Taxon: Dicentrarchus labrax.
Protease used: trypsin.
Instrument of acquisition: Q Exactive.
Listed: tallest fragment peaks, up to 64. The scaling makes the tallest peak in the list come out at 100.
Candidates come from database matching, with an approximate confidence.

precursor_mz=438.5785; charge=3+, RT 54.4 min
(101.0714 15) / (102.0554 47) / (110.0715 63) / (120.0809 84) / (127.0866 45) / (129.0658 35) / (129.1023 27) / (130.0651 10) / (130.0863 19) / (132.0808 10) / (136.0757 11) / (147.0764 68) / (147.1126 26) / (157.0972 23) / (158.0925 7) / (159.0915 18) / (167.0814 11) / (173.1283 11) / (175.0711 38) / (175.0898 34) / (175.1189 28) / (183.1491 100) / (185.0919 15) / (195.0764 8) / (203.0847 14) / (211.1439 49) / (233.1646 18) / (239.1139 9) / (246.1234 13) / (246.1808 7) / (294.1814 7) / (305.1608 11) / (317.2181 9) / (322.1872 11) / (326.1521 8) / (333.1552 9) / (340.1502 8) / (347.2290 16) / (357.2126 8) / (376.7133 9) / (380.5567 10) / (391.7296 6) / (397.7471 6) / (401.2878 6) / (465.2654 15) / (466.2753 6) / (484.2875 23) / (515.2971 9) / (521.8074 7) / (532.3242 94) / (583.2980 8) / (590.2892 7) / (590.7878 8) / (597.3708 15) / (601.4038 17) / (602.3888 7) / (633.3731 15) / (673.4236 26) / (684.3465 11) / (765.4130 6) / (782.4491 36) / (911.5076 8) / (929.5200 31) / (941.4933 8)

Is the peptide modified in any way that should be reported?
None to report.

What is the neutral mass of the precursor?
1312.714 Da, which is the difference m/z − 1.00728 multiplied by 3.

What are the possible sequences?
{"SSPLFGQLHTVK": 0.99}

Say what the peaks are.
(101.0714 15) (imm Q) / (102.0554 47) (?) / (110.0715 63) (imm H) / (120.0809 84) (imm F) / (127.0866 45) (?) / (129.0658 35) (?) / (129.1023 27) (y1-H2O) / (130.0651 10) (?) / (130.0863 19) (y1-NH3) / (132.0808 10) (?) / (136.0757 11) (?) / (147.0764 68) (a2) / (147.1126 26) (y1) / (157.0972 23) (?) / (158.0925 7) (?) / (159.0915 18) (?) / (167.0814 11) (?) / (173.1283 11) (?) / (175.0711 38) (b2) / (175.0898 34) (?) / (175.1189 28) (?) / (183.1491 100) (?) / (185.0919 15) (?) / (195.0764 8) (?) / (203.0847 14) (?) / (211.1439 49) (?) / (233.1646 18) (?) / (239.1139 9) (?) / (246.1234 13) (?) / (246.1808 7) (y2) / (294.1814 7) (?) / (305.1608 11) (?) / (317.2181 9) (?) / (322.1872 11) (?) / (326.1521 8) (?) / (333.1552 9) (int. FGQ) / (340.1502 8) (?) / (347.2290 16) (y3) / (357.2126 8) (?) / (376.7133 9) (?) / (380.5567 10) (y10+++) / (391.7296 6) (y7++) / (397.7471 6) (?) / (401.2878 6) (?) / (465.2654 15) (y8++) / (466.2753 6) (y4-H2O) / (484.2875 23) (y4) / (515.2971 9) (?) / (521.8074 7) (y9++) / (532.3242 94) (?) / (583.2980 8) (?) / (590.2892 7) (?) / (590.7878 8) (?) / (597.3708 15) (y5) / (601.4038 17) (?) / (602.3888 7) (?) / (633.3731 15) (?) / (673.4236 26) (?) / (684.3465 11) (?) / (765.4130 6) (?) / (782.4491 36) (y7) / (911.5076 8) (y8-H2O) / (929.5200 31) (y8) / (941.4933 8) (?)